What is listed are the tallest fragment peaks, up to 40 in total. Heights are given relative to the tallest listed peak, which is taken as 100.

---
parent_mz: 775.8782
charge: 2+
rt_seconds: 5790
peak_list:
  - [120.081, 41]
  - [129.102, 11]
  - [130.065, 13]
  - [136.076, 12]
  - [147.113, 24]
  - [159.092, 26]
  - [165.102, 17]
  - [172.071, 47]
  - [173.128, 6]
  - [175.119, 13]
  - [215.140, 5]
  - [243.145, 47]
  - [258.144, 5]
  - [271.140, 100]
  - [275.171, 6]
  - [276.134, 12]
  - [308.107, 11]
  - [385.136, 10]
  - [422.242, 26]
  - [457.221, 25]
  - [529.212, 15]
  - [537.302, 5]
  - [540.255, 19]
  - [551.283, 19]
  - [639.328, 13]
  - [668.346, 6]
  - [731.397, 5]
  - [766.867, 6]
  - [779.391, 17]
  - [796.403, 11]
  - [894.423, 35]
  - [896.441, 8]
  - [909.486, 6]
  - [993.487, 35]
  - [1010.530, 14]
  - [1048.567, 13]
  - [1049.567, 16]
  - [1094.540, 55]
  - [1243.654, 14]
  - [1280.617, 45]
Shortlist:
#1 (carb)-GAVWTVDEVEFQK - 99%
Modified residues: carbamylation on the N-terminus; Calculated monoisotopic mass: 1549.7413 Da; Precursor mass error: +0.4 ppm; Share of listed intensity explained: 75%; Source protein: Forkhead box protein P1 (FOXP1, Q9H334); Residues: 531-543; Order not fixed by the main ion series: G1-A2, E8-V9
Peak annotations: 120.081 = F immonium, 129.102 = y1-H2O, 147.113 = y1, 159.092 = W immonium, 172.071 = b2, 243.145 = a3, 258.144 = y2-NH3, 271.140 = b3, 275.171 = y2, 276.134 = internal FQ, 422.242 = y3, 457.221 = b4, 540.255 = b5-H2O, 551.283 = y4, 639.328 = b6-H2O, 766.867 = parent-H2O 2+, 779.391 = y6, 894.423 = y7, 993.487 = y8, 1094.540 = y9, 1280.617 = y10

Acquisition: Sample: Homo sapiens. Sample details: strain: U2OS; treatment: hydroxyurea; time: 2 h; extract: His10-SUMO-2 conjugate purification (denaturing). Peptides were produced with trypsin as the protease. Fragmentation | HCD.